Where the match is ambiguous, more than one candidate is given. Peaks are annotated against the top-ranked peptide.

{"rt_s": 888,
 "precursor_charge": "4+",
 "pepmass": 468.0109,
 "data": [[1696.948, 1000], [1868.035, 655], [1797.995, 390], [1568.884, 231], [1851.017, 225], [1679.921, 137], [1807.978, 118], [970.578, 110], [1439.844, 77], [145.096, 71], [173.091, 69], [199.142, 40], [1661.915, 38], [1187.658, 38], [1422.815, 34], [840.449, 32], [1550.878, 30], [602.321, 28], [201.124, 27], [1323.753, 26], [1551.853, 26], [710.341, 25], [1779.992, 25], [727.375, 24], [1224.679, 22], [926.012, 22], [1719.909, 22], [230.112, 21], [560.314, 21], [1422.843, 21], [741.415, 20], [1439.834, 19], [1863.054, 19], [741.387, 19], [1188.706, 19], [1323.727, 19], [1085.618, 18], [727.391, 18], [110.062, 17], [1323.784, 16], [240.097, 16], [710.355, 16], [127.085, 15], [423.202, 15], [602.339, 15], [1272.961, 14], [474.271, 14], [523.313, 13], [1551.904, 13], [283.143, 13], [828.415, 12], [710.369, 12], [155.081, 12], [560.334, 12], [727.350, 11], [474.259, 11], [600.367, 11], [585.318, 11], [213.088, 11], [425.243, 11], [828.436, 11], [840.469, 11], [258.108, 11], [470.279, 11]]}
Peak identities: y4 at 474.271, y5 at 602.321, y8 at 970.578, y9 at 1085.618, y12 at 1439.844, y13 at 1568.884, y14 at 1696.948, y15 at 1797.995, b2 at 173.091, y7-NH3 at 840.469, y10-NH3 at 1224.679, y11-NH3 at 1323.753, y12-NH3 at 1422.815, y13-H2O at 1550.878, y13-NH3 at 1551.853, y14-NH3 at 1679.921, y15-H2O at 1779.992, b2-H2O at 155.081, b3-H2O at 283.143, a2 at 145.096, internal-VV at 199.142, internal-TQ at 230.112, internal-QE-H2O at 240.097, internal-QE at 258.108
Top candidate: ATQEVVRDLVRQGRLE (0.99)
Modified residues: none
Elemental formula: C78H137N27O26
Precursor error: -4.4 ppm
Intensity explained: 59%
From protein: Lysosomal alpha-mannosidase (MAN2B1, O00754)
Location: 134-149
Species: Homo sapiens
Measured neutral mass: 1868.014 Da

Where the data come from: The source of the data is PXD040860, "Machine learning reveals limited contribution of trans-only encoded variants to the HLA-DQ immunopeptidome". organism=Homo sapiens. Sample details: run type: fraction series; strain: IHW09072; material: HLA-homozygous B lymphoblastoid cells; medium: RPMI with 15% fetal bovine serum and sodium pyruvate; extract: HLA-DQ-bound peptides (SPVL3 antibody affinity eluate); fraction: RP-HPLC fraction 21. Data were acquired on peptides that had not been treated with a protease. The instrument used was TripleTOF 5600.